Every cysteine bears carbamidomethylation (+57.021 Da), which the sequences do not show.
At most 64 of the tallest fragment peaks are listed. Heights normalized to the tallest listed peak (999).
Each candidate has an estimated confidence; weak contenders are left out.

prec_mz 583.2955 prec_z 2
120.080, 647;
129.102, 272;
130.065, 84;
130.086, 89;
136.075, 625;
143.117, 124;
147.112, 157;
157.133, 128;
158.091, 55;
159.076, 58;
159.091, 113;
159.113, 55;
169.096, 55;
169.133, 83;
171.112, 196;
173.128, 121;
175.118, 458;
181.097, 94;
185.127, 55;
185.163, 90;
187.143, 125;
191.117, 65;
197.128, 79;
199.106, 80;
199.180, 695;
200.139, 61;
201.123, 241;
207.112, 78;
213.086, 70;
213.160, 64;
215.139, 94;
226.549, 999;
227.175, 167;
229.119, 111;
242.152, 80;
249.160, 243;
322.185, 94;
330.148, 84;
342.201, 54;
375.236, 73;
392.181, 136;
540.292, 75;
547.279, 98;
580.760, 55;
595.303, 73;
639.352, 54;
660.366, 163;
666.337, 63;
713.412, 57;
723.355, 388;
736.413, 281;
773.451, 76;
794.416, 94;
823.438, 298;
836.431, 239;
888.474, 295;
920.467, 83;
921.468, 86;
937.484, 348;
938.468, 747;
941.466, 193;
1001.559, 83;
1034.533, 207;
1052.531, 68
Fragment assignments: 175.118 = y1; 322.185 = y2; 595.303 = y4; 666.337 = y5; 723.355 = y6; 836.431 = y7; 937.484 = y8; 1034.533 = y9; 330.148 = b3; 158.091 = y1-NH3; 920.467 = y8-NH3; 120.080 = imm(F); 159.091 = imm(W); 921.468 = y8-NH3+i
Potential peptides:
#1 MPTLGAWSFR (confident)
Modified residues: none; Chemical formula: C54H80N14O13S; Precursor error: +1.2 ppm; Matched intensity: 26%; Bond coverage: 8 of 9; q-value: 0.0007; Precursor neutral mass: 1164.576 Da

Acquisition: Experimental condition: material: tomb wall material. Protease: trypsin. The instrument used was Orbitrap Exploris 480.